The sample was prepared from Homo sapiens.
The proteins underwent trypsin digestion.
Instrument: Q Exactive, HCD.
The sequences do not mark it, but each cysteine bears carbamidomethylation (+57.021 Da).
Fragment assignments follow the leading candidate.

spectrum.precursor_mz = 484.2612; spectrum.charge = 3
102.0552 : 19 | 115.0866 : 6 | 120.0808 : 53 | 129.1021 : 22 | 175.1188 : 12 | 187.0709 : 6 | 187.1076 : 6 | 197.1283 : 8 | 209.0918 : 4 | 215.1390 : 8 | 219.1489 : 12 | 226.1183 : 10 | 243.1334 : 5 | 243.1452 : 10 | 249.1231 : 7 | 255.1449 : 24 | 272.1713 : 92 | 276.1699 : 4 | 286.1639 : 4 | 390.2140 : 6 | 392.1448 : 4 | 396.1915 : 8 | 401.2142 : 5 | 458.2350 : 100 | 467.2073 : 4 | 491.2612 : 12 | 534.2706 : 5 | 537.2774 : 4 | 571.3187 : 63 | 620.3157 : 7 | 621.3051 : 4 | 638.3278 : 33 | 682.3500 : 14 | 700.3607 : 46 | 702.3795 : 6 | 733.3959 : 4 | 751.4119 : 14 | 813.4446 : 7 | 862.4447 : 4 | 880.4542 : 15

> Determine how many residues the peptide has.
Number of residues: 12.

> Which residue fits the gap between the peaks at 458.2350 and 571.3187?
The step is 113.0837; leucine or isoleucine (L/I) has residue mass 113.0841 and matches it.

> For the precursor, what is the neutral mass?
(m/z − 1.00728) × 3 = 1449.762 Da.

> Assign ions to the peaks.
m/z 175.1188: y(1)
m/z 272.1713: y(2)
m/z 401.2142: y(3)
m/z 458.2350: y(4)
m/z 571.3187: y(5)
m/z 286.1639: y(5)(2+)
m/z 700.3607: y(6)
m/z 813.4446: y(7)
m/z 243.1452: b(2)
m/z 491.2612: b(4)
m/z 638.3278: b(5)
m/z 751.4119: b(6)
m/z 880.4542: b(7)
m/z 255.1449: y(2)-17
m/z 682.3500: y(6)-18
m/z 226.1183: b(2)-17
m/z 620.3157: b(5)-18
m/z 621.3051: b(5)-17
m/z 733.3959: b(6)-18
m/z 862.4447: b(7)-18
m/z 187.0709: internal GE
m/z 215.1390: internal LE-28
m/z 243.1334: internal LE
m/z 249.1231: internal TF
m/z 396.1915: internal TFF
m/z 102.0552: immonium E
m/z 120.0808: immonium F

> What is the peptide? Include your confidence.
NKTFFLEIGEPR [confident]

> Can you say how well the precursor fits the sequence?
Error +0.1 ppm vs. calculated m/z 484.2611.